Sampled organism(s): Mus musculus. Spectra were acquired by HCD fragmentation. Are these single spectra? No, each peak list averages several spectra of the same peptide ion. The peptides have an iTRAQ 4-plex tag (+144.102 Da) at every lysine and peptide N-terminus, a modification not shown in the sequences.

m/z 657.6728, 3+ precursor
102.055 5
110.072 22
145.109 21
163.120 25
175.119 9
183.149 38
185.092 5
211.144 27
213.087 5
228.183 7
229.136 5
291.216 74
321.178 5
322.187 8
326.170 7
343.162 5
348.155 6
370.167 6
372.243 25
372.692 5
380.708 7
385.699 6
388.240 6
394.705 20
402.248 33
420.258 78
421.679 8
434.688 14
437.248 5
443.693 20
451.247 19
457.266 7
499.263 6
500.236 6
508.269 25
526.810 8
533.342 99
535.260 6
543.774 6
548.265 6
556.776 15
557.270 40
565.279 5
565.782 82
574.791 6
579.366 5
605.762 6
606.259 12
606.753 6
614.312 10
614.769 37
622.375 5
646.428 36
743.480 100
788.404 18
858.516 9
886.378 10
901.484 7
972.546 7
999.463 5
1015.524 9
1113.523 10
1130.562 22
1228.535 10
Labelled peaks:
ion	m/z
y1 +K	291.216
y2 +E	420.258
y3 +I	533.342
y4 +L	646.428
y5 +P	743.480
y5^2	372.243
y6 +D	858.516
y7 +N	972.546
b2 +SR	388.240
b6	886.378
b6^2	443.693
b7 +L	999.463
b7^2	500.236
b9 +ND	1228.535
b9^2	614.769
y2-H2O	402.248
b3-H3PO4	457.266
b3-H3PO4^2	229.136
b5-H2O^2	370.167
b6-H3PO4	788.404
b6-H3PO4^2	394.705
b6-H2O^2	434.688
b7-H3PO4	901.484
b7-H3PO4^2	451.247
b8-H3PO4	1015.524
b8-H3PO4^2	508.269
b9-H3PO4	1130.562
b9-H3PO4^2	565.782
b9-H2O^2	605.762
b9-NH3^2	606.259
b10-H3PO4^2	614.312
internal PL-CO	183.149
internal DP-CO	185.092
internal PL	211.144
internal DP	213.087
internal DPL	326.170
internal LND	343.162
immonium E	102.055
intact tag	145.109
b9-NH3^2 13C	606.753
Peptide call: SRS[+79.9663]TTELNDPLIEK
Match confidence: 80%
Next best: S[+79.9663]RSTTELNDPLIEK (10%)
Localization is not certain.